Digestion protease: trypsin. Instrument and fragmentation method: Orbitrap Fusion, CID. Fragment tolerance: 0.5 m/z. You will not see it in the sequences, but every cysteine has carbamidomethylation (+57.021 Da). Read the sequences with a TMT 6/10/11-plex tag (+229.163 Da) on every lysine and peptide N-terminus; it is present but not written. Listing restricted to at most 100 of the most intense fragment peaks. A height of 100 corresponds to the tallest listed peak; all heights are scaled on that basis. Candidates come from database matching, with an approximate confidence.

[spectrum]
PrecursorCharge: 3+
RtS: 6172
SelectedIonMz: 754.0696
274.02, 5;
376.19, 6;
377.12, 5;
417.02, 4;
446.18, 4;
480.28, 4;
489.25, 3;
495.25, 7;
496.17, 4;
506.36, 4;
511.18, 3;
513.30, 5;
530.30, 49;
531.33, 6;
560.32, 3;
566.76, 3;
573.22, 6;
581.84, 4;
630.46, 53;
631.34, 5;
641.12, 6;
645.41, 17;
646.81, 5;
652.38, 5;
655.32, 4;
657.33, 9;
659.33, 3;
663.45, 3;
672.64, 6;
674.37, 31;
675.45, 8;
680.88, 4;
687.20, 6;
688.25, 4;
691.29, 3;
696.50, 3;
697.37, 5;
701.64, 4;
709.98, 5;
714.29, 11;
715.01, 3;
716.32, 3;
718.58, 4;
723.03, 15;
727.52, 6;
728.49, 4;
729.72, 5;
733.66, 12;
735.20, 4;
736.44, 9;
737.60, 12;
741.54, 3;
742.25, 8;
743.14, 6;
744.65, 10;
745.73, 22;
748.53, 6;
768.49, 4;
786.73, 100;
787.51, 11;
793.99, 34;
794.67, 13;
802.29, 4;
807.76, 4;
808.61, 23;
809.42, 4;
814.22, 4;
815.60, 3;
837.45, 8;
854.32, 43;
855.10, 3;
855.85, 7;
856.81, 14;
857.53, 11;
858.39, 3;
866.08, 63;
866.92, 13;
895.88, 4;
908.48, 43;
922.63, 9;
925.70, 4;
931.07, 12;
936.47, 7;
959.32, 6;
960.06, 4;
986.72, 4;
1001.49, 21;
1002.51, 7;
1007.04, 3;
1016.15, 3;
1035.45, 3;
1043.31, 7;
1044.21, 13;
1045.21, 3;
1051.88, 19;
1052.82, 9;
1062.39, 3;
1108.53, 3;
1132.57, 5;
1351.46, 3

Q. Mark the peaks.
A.
y4	530.30
y5 +D	645.41
y8 +LQD	1001.49
y10(2+) +KD	737.60
y11(2+) +L	793.99
b4	674.37
b7(2+) +LKD	630.46
b10(2+) +LQD	808.61
b11(2+) +D	866.08
b12(2+) +I	922.63
y4-NH3	513.30
b4-NH3	657.33
b4 iso1	675.45
y8 iso1	1002.51

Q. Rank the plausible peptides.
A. NQSDLKDLQDDIQNR [near certain, 99%]

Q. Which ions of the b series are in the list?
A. b4, b7, b10, b11 and b12.

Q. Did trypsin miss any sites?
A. The peptide has 1, after K6.